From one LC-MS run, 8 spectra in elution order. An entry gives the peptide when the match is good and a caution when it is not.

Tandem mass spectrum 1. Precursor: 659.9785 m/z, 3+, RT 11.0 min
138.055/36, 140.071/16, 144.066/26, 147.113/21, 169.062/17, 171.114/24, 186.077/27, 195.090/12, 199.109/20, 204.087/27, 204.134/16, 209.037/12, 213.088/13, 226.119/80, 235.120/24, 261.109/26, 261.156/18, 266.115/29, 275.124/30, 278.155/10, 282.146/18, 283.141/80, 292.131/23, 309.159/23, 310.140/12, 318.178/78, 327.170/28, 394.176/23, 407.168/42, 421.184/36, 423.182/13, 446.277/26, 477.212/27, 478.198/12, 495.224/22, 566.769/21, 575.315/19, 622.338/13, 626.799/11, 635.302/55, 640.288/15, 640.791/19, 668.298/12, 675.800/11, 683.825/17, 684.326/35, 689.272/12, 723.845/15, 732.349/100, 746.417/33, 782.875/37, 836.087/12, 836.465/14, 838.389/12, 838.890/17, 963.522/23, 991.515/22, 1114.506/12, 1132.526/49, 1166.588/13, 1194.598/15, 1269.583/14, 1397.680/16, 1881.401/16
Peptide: EGPQTPPHGGGEQEEKGGGK picked at isotope +2
Assignment confidence: 0.99
Alternative assignments: none in contention
Molecular formula: C81H126N26O32
Theoretical neutral mass: 1974.9031 Da
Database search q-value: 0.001
Stretches of unproven order: E1-Q4, G9-E14
Peak labels: 147.113 -> y(1), 204.134 -> y(2), 261.156 -> y(3), 318.178 -> y(4), 446.277 -> y(5), 575.315 -> y(6), 1132.526 -> y(12), 566.769 -> y(12)++, 1269.583 -> y(13), 635.302 -> y(13)++, 683.825 -> y(14)++, 732.349 -> y(15)++, 782.875 -> y(16)++, 1114.506 -> y(12)-H2O, 723.845 -> y(15)-NH3++, 838.389 -> y(17)-NH3++, 169.062 -> b(2)-H2O, 266.115 -> b(3)-H2O, 394.176 -> b(4)-H2O, 495.224 -> b(5)-H2O, 283.141 -> int(GPQ), 309.159 -> int(PQT-H2O), 327.170 -> int(PQT), 684.326 -> y(14)++ isotope, 838.890 -> y(17)-NH3++ isotope

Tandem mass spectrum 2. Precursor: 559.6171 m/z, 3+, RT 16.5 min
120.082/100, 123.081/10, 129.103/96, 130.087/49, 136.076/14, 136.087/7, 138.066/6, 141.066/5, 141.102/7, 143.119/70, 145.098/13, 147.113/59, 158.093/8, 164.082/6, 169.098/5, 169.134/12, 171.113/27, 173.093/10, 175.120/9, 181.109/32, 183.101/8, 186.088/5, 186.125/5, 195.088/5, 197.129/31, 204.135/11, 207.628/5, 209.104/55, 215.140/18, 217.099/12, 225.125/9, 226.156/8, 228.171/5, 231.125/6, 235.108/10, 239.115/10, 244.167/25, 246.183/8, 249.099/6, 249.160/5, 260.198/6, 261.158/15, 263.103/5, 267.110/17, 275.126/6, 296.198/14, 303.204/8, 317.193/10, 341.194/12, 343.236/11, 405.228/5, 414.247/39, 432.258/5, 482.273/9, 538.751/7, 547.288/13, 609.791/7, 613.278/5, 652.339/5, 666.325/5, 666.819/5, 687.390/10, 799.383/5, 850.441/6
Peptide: HAPVVKEDMADTHPK picked at isotope +2
Assignment confidence: 0.75
Alternative assignments: none in contention
Peak labels: 147.113 -> y(1), 244.167 -> y(2), 482.273 -> y(4), 799.383 -> y(7), 209.104 -> b(2), 405.228 -> b(4), 129.103 -> y(1)-H2O, 130.087 -> y(1)-NH3, 226.156 -> y(2)-H2O, 181.109 -> a(2), 296.198 -> int(PVV)

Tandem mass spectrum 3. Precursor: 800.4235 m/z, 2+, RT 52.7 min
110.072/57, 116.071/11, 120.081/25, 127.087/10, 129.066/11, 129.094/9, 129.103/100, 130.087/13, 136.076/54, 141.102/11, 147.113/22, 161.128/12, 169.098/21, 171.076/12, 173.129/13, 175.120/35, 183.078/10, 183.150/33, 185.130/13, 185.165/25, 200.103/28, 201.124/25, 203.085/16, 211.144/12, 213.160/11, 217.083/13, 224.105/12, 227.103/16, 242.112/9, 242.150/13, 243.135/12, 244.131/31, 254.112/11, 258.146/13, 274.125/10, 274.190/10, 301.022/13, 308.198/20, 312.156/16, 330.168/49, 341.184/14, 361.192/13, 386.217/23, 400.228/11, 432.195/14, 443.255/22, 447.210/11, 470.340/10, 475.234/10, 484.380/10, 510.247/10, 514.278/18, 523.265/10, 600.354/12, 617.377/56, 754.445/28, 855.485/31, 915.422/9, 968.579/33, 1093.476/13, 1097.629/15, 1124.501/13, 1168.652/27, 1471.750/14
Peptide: KGMDAELTHPAIFR[Methyl]
Assignment confidence: 0.30
Alternative assignments: none in contention
Peak labels: 617.377 -> y(5), 754.445 -> y(6), 855.485 -> y(7), 968.579 -> y(8), 1097.629 -> y(9), 1168.652 -> y(10), 1471.750 -> y(13), 432.195 -> b(4), 600.354 -> y(5)-NH3, 169.098 -> b(2)-NH3, 110.072 -> immonium H, 120.081 -> immonium F

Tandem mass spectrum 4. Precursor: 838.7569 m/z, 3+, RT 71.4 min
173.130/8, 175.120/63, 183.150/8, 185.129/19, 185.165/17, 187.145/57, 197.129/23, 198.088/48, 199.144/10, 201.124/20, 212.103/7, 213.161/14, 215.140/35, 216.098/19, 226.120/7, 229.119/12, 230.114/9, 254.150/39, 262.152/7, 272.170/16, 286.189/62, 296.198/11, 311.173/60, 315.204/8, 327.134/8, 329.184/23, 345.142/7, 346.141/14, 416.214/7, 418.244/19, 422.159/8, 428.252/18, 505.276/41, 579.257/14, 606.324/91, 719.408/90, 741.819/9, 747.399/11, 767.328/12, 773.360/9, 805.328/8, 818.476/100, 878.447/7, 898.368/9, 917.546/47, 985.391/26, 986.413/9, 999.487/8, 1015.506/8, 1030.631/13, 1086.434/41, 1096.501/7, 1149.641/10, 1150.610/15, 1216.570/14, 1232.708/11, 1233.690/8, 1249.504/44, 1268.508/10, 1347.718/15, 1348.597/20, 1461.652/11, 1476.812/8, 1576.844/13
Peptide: ITGAN[Deamidated]GYEETKDSDIVVITSGVSR picked at isotope +2
Assignment confidence: 0.90
Alternative assignments: none in contention
Molecular formula: C106H174N28O42
Theoretical neutral mass: 2511.2340 Da
Stretches of unproven order: I1-T2, G3-K11, D12-D14, G21-V22
Peak labels: 175.120 -> y(1), 262.152 -> y(2), 418.244 -> y(4), 505.276 -> y(5), 606.324 -> y(6), 719.408 -> y(7), 818.476 -> y(8), 917.546 -> y(9), 1030.631 -> y(10), 1347.718 -> y(13), 215.140 -> b(2), 741.819 -> b(14)++, 197.129 -> b(2)-H2O, 254.150 -> b(3)-H2O, 187.145 -> a(2), 185.165 -> int(IV-CO), 199.144 -> int(VV), 201.124 -> int(DI-CO), 212.103 -> int(TGA-H2O), 213.161 -> int(IV), 229.119 -> int(DI), 230.114 -> int(TGA), 345.142 -> int(TGAN[Deamidated]), 422.159 -> int(YEE)

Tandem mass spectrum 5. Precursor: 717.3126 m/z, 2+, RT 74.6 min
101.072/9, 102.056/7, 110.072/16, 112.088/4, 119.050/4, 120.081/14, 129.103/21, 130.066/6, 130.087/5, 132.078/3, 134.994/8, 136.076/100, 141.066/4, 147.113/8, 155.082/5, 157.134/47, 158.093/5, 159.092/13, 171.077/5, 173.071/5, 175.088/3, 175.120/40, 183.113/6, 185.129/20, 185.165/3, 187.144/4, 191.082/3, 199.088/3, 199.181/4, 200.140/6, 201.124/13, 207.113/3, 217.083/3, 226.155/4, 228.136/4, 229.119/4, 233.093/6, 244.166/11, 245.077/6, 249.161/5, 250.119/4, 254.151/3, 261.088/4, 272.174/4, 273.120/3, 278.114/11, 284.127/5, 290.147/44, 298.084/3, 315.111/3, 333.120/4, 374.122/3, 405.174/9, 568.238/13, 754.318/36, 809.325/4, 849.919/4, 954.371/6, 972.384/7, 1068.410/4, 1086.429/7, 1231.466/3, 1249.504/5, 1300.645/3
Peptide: ALYNW[Dioxidation]WYDDR
Assignment confidence: 0.90
Alternative assignments: none in contention
Molecular formula: C67H84N16O20
Theoretical neutral mass: 1432.6048 Da
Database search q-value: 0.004
Stretches of unproven order: A1-L2
Peak labels: 175.120 -> y(1), 290.147 -> y(2), 405.174 -> y(3), 568.238 -> y(4), 754.318 -> y(5), 972.384 -> y(6), 1086.429 -> y(7), 1249.504 -> y(8), 185.129 -> b(2), 158.093 -> y(1)-NH3, 273.120 -> y(2)-NH3, 954.371 -> y(6)-H2O, 157.134 -> a(2), 250.119 -> int(YN-CO), 278.114 -> int(YN), 333.120 -> int(NW[Dioxidation]), 112.088 -> immonium R-NH3, 136.076 -> immonium Y, 159.092 -> immonium W

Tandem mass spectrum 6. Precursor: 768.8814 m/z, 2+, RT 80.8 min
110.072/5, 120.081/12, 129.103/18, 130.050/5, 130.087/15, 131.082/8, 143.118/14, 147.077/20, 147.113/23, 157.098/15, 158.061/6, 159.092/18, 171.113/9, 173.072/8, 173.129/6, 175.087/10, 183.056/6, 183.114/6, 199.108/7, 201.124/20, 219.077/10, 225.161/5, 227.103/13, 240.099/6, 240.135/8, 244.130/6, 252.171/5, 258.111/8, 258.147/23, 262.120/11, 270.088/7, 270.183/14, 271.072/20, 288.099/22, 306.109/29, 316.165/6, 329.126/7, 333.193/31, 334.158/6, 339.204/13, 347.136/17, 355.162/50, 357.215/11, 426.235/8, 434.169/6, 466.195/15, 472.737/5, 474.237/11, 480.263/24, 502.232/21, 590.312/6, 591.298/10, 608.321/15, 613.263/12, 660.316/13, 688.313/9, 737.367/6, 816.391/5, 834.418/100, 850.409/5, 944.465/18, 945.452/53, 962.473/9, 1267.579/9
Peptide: VGISW[Dioxidation]QPEQFWK
Assignment confidence: 0.90
Alternative assignments: none in contention
Molecular formula: C73H101N17O20
Theoretical neutral mass: 1535.7409 Da
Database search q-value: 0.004
Stretches of unproven order: V1-G2
Peak labels: 147.113 -> y(1), 333.193 -> y(2), 480.263 -> y(3), 608.321 -> y(4), 737.367 -> y(5), 834.418 -> y(6), 962.473 -> y(7), 1267.579 -> y(9), 157.098 -> b(2), 270.183 -> b(3), 357.215 -> b(4), 130.087 -> y(1)-NH3, 316.165 -> y(2)-NH3, 590.312 -> y(4)-H2O, 591.298 -> y(4)-NH3, 944.465 -> y(7)-H2O, 945.452 -> y(7)-NH3, 472.737 -> y(7)-H2O++, 252.171 -> b(3)-H2O, 339.204 -> b(4)-H2O, 129.103 -> a(2), 143.118 -> int(GI-CO), 171.113 -> int(GI), 173.129 -> int(IS-CO), 183.114 -> int(IS-H2O), 199.108 -> int(PE-CO), 201.124 -> int(IS), 227.103 -> int(PE), 240.099 -> int(EQ-H2O), 240.135 -> int(GIS-H2O), 258.111 -> int(EQ), 258.147 -> int(GIS), 288.099 -> int(SW[Dioxidation]-H2O), 306.109 -> int(SW[Dioxidation]), 334.158 -> int(FW), 347.136 -> int(W[Dioxidation]Q), 355.162 -> int(QPE), 434.169 -> int(SW[Dioxidation]Q), 502.232 -> int(PEQF), 688.313 -> int(PEQFW), 120.081 -> immonium F, 159.092 -> immonium W

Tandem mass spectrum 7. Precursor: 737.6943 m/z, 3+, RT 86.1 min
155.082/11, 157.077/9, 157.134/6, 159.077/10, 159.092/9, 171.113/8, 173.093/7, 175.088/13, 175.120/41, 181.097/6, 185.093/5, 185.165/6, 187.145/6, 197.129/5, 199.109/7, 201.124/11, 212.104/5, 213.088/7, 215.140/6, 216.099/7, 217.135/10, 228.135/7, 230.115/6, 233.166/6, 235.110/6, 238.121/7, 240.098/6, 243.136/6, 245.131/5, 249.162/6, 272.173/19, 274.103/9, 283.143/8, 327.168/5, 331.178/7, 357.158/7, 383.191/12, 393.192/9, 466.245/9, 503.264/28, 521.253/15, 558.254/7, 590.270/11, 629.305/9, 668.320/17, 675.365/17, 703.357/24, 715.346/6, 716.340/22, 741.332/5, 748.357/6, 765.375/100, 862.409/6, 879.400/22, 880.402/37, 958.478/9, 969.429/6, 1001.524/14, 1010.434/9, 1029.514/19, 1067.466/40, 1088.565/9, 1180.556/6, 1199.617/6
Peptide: DRFGNIPTGAIGMYSYYQR picked at isotope +2
Assignment confidence: 0.99
Alternative assignments: none in contention
Molecular formula: C99H145N27O29S
Theoretical neutral mass: 2208.0422 Da
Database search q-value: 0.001
Stretches of unproven order: D1-N5, P7-G9, Y17-Q18
Peak labels: 175.120 -> y(1), 466.245 -> y(3), 629.305 -> y(4), 716.340 -> y(5), 879.400 -> y(6), 1010.434 -> y(7), 1067.466 -> y(8), 1180.556 -> y(9), 590.270 -> b(5), 703.357 -> b(6), 958.478 -> b(9), 1029.514 -> b(10), 1199.617 -> b(12), 675.365 -> a(6), 1001.524 -> a(10), 212.104 -> int(TGA-H2O), 230.115 -> int(TGA), 327.168 -> int(PTGA), 880.402 -> y(6) isotope

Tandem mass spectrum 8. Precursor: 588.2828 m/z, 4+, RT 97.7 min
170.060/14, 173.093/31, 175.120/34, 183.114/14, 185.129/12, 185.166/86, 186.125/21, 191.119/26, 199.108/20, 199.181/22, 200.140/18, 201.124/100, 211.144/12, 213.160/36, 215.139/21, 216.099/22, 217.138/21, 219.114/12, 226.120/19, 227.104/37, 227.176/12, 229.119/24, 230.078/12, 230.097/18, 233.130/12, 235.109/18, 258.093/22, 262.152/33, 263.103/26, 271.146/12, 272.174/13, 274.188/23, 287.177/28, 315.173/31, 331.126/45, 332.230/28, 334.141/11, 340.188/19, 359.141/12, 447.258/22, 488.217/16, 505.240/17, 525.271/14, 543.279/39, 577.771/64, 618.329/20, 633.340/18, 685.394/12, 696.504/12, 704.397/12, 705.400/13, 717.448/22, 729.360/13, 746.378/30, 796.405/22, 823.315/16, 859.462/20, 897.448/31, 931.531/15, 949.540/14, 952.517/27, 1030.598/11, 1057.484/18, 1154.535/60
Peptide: VLTNDFATAFDPC[Carbamidomethyl]TYWDGKK picked at isotope +1
Assignment confidence: 0.90
Alternative assignments: none in contention
Molecular formula: C107H153N25O33S
Theoretical neutral mass: 2348.0783 Da
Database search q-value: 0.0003
Stretches of unproven order: V1-L2, T3-D5, F6-D11, G18-K20
Peak labels: 332.230 -> y(3), 447.258 -> y(4), 633.340 -> y(5), 796.405 -> y(6), 897.448 -> y(7), 1057.484 -> y(8), 1154.535 -> y(9), 577.771 -> y(9)++, 213.160 -> b(2), 543.279 -> b(5), 525.271 -> b(5)-H2O, 185.166 -> a(2), 331.126 -> int(TND), 334.141 -> int(DFA), 359.141 -> int(PC[Carbamidomethyl]T), 823.315 -> int(PC[Carbamidomethyl]TYWD)

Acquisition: Organisms in this study: Candidatus Kuenenia stuttgartensis and Candidatus Brocadia sapporoensis. Conditions of this sample: material: enrichment culture biomass. Digestion of the proteins employed trypsin. Spectra from Q Exactive, fragmentation method HCD.